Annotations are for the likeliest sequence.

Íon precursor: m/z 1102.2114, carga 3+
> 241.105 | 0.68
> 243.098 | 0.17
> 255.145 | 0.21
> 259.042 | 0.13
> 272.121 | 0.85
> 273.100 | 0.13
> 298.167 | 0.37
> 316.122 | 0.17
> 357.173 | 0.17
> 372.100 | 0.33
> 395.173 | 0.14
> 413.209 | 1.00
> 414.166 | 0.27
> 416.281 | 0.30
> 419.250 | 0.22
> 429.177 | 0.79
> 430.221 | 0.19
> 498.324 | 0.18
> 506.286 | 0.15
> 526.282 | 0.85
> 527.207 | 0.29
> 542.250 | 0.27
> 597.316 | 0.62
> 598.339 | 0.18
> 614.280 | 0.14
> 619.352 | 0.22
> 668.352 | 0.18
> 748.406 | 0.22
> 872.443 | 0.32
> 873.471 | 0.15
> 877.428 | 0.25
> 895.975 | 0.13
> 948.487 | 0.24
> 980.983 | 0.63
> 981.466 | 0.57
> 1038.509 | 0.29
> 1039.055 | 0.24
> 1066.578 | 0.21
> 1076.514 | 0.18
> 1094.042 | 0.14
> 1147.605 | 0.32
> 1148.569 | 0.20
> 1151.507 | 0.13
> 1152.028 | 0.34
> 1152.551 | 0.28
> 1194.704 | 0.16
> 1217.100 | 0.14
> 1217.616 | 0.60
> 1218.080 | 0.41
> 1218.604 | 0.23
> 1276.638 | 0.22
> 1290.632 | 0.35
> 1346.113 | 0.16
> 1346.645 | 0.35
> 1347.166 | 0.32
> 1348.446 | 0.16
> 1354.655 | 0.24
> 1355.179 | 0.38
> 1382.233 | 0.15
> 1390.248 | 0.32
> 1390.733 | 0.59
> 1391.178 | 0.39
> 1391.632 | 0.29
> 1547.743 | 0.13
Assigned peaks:
| m/z | ion |
|---|---|
| 419.250 | y(3) +FPR |
| 506.286 | y(4) +S |
| 619.352 | y(5) +L |
| 748.406 | y(6) +E |
| 877.428 | y(7) +E |
| 948.487 | y(8) +A |
| 1076.514 | y(9) +Q |
| 1147.605 | y(10) +A |
| 1276.638 | y(11) +E |
| 1547.743 | y(14) +AEA |
| 980.983 | y(18)^2+ |
| 1217.100 | y(22)^2+ |
| 1290.632 | y(23)^2+ +F |
| 1354.655 | y(24)^2+ +Q |
| 298.167 | b(3) +[+27.9949]-IVG |
| 413.209 | b(4) +D |
| 526.282 | b(5) +L |
| 597.316 | b(6) +A |
| 872.443 | b(8) +QF |
| 255.145 | y(2)-NH3 |
| 430.221 | y(7)-H2O^2+ |
| 1346.113 | y(24)-NH3^2+ |
| 1391.178 | b(26)-H2O^2+ |
| 1391.632 | b(26)-NH3^2+ |
| 272.121 | internal VGD |
| 357.173 | internal GDLA |
| 1355.179 | y(24)^2+ M+1 |
Candidate peptides:
1) [+27.9949]-IVGDLAQFMVQNGLSRAEAEAQAEELSFPR (confidence 90%)
PTMs: formylation on the N-terminus | Chemical formula: C143H226N40O48S | Precursor error: -2.1 ppm | Bonds covered: 17 of 29 | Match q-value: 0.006 | From protein: Pyruvate carboxylase, mitochondrial (PC, P11498) | Position in protein: 913-942 | Precursor neutral mass: 3303.612 Da | Residues the ladder does not order: I1-G3, M9-N12, G13-R16, A17-A19, F28-R30

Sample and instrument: Biological source: Homo sapiens. Recorded for this sample: strain: HEK293A; material: cells; genotype: co-transfected NTD-RRP1B and CTD-PP1g split TurboID; treatment: biotin labeling; time: 4 h biotin labeling; extract: streptavidin affinity purification, on-bead digestion. Proteins were digested with trypsin. Spectra from LTQ Orbitrap, fragmentation method HCD.